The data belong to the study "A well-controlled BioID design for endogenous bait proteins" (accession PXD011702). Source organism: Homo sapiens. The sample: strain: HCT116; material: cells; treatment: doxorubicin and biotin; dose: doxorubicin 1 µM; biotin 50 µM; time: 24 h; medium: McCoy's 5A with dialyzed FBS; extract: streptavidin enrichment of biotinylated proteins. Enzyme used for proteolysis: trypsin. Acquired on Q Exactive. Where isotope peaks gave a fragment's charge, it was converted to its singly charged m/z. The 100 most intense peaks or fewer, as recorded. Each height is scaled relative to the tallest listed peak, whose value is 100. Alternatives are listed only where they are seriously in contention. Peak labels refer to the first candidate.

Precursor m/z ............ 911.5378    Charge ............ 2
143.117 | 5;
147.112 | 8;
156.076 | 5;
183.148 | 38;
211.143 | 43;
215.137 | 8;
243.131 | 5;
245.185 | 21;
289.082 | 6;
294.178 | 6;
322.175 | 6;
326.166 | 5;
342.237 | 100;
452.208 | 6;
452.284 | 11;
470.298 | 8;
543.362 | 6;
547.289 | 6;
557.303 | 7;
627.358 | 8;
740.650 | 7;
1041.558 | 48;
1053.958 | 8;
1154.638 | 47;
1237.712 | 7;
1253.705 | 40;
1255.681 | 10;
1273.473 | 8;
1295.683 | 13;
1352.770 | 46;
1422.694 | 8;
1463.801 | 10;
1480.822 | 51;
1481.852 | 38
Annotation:
y3 342.237
b14 1480.822
b10 1041.558
b11 1154.638
b13 1352.770
int PL 211.143
b12 1253.705
int PL-CO 183.148
y2 245.185
y4-H2O 452.284
b14-NH3 1463.801
y4 470.298
b12(2+) 627.358
b6 557.303
Suggested sequence: KGGISNILEELVVQPLL
Reliability: 0.90
Modifications: none; Chemical formula: C83H144N20O25; Bonds covered: 7 of 16; Protein match: T-complex protein 1 subunit delta (CCT4, P50991); Protein positions: 497-513; Neutral mass: 1821.061 Da; Specificity: one end was not made by the enzyme; Residues whose order the peaks leave open: K1-N6, I7-E10